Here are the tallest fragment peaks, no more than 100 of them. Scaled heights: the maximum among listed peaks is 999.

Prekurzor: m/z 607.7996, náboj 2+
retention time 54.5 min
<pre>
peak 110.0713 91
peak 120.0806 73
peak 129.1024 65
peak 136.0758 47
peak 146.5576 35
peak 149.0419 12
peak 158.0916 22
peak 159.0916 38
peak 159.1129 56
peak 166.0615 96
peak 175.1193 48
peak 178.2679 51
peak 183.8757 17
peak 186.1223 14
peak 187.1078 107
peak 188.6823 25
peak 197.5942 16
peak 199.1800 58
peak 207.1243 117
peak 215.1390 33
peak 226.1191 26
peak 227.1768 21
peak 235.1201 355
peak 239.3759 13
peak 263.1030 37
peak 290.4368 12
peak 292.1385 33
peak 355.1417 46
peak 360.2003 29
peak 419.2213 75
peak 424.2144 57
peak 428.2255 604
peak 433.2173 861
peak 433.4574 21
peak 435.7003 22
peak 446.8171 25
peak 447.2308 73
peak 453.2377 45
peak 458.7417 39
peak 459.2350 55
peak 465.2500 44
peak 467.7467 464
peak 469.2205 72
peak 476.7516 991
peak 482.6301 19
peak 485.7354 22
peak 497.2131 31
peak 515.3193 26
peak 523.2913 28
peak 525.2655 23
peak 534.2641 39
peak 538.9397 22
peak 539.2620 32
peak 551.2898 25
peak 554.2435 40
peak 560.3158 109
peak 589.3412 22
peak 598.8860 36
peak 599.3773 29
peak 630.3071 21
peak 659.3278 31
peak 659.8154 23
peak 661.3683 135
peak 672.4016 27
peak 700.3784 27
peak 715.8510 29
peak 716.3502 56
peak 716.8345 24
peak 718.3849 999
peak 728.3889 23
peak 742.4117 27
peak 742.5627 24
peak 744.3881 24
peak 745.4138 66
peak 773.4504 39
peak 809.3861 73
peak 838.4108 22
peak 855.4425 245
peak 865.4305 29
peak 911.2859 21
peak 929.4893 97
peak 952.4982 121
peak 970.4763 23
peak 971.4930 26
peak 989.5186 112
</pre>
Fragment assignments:
110.0713,imm H
120.0806,imm F
158.0916,y1-NH3
175.1193,y1
207.1243,int. PH-CO
215.1390,int. TL
235.1201,int. PH
263.1030,b2
292.1385,int. PHG
360.2003,y4
419.2213,y9-H2O^2+
428.2255,y9^2+
447.2308,y5
467.7467,y10-H2O^2+
469.2205,a4
476.7516,y10^2+
497.2131,b4
525.2655,y11-H2O^2+
534.2641,y11^2+
560.3158,y6
661.3683,y7
700.3784,y8-H2O
718.3849,y8
838.4108,y9-NH3
855.4425,y9
952.4982,y10
Proposed sequence: FDPHGTLSGGAR
How sure: near certain, 99%
Also possible: -
Chemical formula: C52H79N17O17
Calculated monoisotopic mass: 1213.5840 Da
Precursor error: +0.5 ppm
Explained intensity: 62%
Bond coverage: 9 of 11
Protein match: Structural maintenance of chromosomes protein 2 (SMC2, O95347)
Location: 657-668
Organism: Homo sapiens

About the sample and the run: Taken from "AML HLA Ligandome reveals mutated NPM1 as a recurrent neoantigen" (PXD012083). Sample: Homo sapiens. Recorded for this sample: clinical group: acute myeloid leukemia; extract: HLA-bound peptides (immunoprecipitation). Protease treatment was omitted before the peptides were measured. Tandem mass spectra were obtained by HCD.